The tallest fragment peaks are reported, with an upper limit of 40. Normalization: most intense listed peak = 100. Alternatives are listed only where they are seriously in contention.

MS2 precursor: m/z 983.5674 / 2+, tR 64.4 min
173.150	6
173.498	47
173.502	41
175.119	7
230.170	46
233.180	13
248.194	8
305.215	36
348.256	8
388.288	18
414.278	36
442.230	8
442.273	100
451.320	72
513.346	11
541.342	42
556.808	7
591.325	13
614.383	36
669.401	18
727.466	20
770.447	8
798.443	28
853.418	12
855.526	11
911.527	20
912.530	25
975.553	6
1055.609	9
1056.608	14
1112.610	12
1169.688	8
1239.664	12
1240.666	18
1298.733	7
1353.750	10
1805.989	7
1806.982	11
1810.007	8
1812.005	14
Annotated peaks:
m/z 305.215: whole tag
m/z 414.278: a1
m/z 442.230: int QELA
m/z 442.273: b1
m/z 451.320: y1
m/z 513.346: a2
m/z 541.342: b2
m/z 614.383: y2
m/z 669.401: b3
m/z 727.466: y3
m/z 770.447: a4
m/z 798.443: b4
m/z 855.526: y4
m/z 911.527: b5
m/z 1055.609: y6
m/z 1239.664: b8
Suggested sequence: [TMTpro]-HVQELAEQLYK[TMTpro]
Match confidence: very high
Modifications: a TMTpro tag on the N-terminus and a TMTpro tag on K11
Elemental formula: C77[13C]14H146N18[15N]4O25
Precursor mass error: +1.1 ppm
Intensity explained: 56%
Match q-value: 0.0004
From protein: SET binding factor 1 (Sbf1, M0RAP5)
Location: 466-476
Neutral mass: 1965.120 Da
Order not shown by the fragments: A6-E7

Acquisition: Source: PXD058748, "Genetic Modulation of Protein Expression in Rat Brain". Sampled organism(s): Rattus norvegicus. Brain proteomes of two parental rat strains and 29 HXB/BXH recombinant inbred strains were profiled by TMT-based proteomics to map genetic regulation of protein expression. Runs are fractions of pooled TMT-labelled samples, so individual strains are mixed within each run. Digestion protease: trypsin. Measured on Orbitrap Fusion (HCD).